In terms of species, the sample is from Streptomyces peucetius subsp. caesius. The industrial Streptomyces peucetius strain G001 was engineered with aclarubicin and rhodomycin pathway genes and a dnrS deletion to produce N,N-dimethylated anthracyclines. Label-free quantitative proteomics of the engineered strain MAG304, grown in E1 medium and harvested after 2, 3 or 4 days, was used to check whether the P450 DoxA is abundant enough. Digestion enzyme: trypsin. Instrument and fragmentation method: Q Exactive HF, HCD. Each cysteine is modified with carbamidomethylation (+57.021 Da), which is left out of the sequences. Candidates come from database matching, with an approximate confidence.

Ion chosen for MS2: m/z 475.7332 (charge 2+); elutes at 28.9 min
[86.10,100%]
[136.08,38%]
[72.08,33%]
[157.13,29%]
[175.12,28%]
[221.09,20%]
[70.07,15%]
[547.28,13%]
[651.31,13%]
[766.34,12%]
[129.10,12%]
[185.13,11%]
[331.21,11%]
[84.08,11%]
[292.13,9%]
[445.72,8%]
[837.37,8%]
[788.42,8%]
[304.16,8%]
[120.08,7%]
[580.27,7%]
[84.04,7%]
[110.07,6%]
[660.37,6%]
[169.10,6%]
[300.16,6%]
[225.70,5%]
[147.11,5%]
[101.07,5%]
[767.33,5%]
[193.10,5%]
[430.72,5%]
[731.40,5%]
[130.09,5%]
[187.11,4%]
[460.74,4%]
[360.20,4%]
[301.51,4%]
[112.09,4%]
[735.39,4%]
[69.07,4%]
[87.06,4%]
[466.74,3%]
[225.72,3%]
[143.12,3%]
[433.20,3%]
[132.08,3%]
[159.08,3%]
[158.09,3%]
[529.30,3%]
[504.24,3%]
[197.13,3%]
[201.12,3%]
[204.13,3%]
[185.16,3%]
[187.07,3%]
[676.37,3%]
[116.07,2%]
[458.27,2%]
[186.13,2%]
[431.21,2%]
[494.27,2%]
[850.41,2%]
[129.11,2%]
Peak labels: y1 +R at 175.12 | y2 +E at 304.16 | y3 +E at 433.20 | y4 +F at 580.27 | y5 +A at 651.31 | y6 +D at 766.34 | y7 +A at 837.37 | b2 +IA at 185.13 | b3 +D at 300.16 | y1-NH3 at 158.09 | a2 at 157.13 | int(AD-CO) at 159.08 | int(AD) at 187.07 | imm. E-H2O at 84.04 | imm. L/I at 86.10 | imm. R-NH3 at 112.09 | imm. F at 120.08 | imm. R at 129.11
Peptide candidates:
  IADAFEER (firm, 99%)
Modifications: none
Molecular formula: C41H63N11O15
Theoretical neutral mass: 949.4505 Da
Precursor error: +1.4 ppm
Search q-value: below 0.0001
Taxon: Streptomyces peucetius
Precursor neutral mass: 949.452 Da